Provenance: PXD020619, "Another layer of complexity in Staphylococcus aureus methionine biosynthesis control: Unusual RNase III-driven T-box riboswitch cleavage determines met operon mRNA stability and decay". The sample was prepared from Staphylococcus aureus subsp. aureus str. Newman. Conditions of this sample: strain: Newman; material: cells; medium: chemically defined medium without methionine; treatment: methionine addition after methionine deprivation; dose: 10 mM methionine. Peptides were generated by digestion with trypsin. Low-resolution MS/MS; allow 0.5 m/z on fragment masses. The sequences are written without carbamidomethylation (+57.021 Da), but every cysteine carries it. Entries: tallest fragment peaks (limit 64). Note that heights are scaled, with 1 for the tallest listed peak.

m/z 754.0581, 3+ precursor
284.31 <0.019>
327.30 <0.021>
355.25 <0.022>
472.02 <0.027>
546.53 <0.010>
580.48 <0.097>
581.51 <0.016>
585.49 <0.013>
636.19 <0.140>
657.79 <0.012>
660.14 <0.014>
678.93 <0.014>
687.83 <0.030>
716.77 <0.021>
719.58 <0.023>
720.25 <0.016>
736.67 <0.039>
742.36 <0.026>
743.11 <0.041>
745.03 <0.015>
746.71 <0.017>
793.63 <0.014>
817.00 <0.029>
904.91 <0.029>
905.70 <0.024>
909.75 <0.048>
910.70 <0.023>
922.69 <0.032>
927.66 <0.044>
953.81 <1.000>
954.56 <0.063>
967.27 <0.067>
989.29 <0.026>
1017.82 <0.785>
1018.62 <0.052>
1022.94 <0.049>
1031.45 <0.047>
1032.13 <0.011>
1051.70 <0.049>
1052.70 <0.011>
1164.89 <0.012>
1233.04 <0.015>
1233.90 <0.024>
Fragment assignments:
- y17(2+), 904.91
- y18(3+) +P, 636.19
- y20(2+) +GA, 1017.82
- a4, 327.30
- y18(2+) or b19(2+), 953.81
Candidate sequences:
1. LIGAPPGYIGHDEGGQLTEAVR[+10.0083], 90%
Modified residues: a heavy SILAC label on R22
Calculated monoisotopic mass: 2259.1523 Da
Intensity explained: 64%
From protein: Chaperone protein ClpB (clpB, Q99VB5)
Position in protein: 650-671
Species: Staphylococcus aureus
Order not shown by the fragments: G3-A4, P6-R22